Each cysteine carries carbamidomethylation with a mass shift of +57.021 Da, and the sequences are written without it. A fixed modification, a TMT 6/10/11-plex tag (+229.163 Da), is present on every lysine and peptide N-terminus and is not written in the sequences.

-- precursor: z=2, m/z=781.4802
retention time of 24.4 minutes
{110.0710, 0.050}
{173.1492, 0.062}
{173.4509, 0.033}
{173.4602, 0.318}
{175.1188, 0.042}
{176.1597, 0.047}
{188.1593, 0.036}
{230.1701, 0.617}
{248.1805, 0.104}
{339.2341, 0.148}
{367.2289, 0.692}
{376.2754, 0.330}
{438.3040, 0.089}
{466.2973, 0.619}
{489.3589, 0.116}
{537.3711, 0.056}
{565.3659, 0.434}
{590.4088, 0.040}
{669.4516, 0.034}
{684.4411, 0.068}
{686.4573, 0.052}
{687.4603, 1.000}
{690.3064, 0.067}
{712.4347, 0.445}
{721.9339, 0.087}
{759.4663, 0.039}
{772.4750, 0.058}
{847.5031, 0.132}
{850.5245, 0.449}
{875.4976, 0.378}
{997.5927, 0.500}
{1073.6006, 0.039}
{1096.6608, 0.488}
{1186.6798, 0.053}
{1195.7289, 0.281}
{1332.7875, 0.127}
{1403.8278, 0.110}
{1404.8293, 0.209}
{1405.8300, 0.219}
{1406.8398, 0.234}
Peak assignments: 110.0710: immonium H; 230.1701: cleaved tag; 339.2341: a1; 367.2289: b1; 376.2754: y1; 438.3040: a2; 466.2973: b2; 489.3589: y2; 537.3711: a3; 565.3659: b3; 590.4088: y3; 669.4516: y4-H2O; 684.4411: a4; 687.4603: y4; 712.4347: b4; 772.4750: precursor-H2O 2+; 847.5031: a5; 850.5245: y5; 875.4976: b5; 997.5927: y6; 1073.6006: b7; 1096.6608: y7; 1186.6798: b8; 1195.7289: y8
Assignment: HVVFYPTLK
Reliability: 99%
Monoisotopic mass: 1560.9434 Da
Mass error: +1.6 ppm
Share of listed intensity explained: 80%
Bond coverage: 8 of 8
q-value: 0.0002
Organism: Homo sapiens
Measured neutral mass: 1560.946 Da
Stretches of unproven order: none

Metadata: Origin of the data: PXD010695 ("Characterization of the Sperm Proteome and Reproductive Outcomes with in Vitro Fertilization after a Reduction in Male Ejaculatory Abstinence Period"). The sample derives from Homo sapiens. Recorded for this sample: material: sperm from semen; clinical group: normal. For digestion, trypsin was used. Fragmentation was carried out by HCD, with Orbitrap Fusion as the instrument.